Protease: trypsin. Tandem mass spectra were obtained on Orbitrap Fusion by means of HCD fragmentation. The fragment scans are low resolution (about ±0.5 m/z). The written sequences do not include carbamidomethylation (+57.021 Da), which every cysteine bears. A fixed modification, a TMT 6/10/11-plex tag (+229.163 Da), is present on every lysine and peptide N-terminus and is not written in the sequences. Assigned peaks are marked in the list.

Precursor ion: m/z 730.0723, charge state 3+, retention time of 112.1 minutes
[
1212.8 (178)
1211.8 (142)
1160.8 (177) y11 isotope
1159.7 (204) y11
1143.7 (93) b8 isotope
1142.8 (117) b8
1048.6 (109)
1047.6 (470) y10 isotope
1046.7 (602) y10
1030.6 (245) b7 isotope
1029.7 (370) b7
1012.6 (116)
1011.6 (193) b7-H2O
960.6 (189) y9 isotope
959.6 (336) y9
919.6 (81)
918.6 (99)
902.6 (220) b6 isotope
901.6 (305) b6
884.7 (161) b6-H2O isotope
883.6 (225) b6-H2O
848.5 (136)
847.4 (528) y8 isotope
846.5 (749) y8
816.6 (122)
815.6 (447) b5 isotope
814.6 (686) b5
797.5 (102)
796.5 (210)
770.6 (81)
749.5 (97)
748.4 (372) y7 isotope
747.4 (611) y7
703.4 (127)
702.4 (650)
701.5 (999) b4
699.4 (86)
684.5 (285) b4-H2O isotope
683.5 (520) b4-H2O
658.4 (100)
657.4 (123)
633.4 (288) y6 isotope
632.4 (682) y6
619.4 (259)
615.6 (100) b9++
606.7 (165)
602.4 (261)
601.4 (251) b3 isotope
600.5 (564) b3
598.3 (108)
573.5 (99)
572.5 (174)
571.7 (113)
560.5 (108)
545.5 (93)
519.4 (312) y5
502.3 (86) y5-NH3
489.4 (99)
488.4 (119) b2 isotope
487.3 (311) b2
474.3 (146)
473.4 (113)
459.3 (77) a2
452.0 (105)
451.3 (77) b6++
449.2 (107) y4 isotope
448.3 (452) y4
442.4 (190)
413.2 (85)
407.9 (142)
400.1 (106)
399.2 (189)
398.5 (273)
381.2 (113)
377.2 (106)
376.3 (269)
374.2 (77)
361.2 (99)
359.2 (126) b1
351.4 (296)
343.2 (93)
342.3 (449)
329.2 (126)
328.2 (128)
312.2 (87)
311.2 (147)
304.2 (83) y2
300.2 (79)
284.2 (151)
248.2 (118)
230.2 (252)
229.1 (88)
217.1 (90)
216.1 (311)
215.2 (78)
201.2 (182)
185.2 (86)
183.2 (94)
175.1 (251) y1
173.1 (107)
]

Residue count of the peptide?
A total of 18 residues.

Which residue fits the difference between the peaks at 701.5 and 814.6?
Measured gap 113.1 versus residue mass 113.1: a match to leucine or isoleucine (L/I).

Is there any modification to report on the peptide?
No, nothing to report.

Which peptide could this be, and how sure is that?
EQITISQLSLVDLAGSER - 99%

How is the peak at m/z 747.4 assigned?
The ion at m/z 747.4 is y7, corresponding to the last 7 residues (DLAGSER), charge 1+.